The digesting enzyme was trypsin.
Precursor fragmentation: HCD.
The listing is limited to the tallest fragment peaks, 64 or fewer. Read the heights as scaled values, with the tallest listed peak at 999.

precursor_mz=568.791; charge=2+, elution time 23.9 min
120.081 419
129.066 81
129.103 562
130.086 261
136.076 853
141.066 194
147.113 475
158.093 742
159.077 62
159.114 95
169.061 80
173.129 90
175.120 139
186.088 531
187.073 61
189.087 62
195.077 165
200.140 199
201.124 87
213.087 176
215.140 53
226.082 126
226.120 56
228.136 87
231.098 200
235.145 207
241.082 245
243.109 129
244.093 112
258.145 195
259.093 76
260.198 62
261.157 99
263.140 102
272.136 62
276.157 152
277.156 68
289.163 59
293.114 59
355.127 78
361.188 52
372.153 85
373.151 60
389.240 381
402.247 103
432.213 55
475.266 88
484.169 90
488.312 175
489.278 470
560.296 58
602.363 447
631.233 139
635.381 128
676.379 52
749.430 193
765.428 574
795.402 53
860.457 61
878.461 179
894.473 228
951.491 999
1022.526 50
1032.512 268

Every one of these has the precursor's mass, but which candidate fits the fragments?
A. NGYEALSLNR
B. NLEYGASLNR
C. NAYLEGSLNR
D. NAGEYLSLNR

Selected: D, NAGEYLSLNR. Matched b and y ions: 6 for A, 6 for B, 7 for C and 12 for D.

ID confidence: very high
Fragment assignments: 129.066 int. AG, 136.076 Y immonium, 158.093 a2, 159.077 int. GE-CO, 169.061 b2-NH3, 173.129 int. LS-CO, 175.120 y1, 186.088 b2, 187.073 int. GE, 200.140 int. LN-CO, 201.124 int. LS, 226.082 b3-NH3, 228.136 int. LN, 243.109 b3, 272.136 y2-NH3, 277.156 int. YL, 289.163 y2, 293.114 int. EY, 355.127 b4-NH3, 372.153 b4, 402.247 y3, 489.278 y4, 602.363 y5, 765.428 y6, 894.473 y7, 951.491 y8, 1022.526 y9
Further peaks fit a co-eluting peptide: EEENFVLEK, 2+, precursor 568.78. Ions: 147.113 y1, 259.093 b2, 276.157 y2, 389.240 y3, 488.312 y4, 635.381 y5, 878.461 y7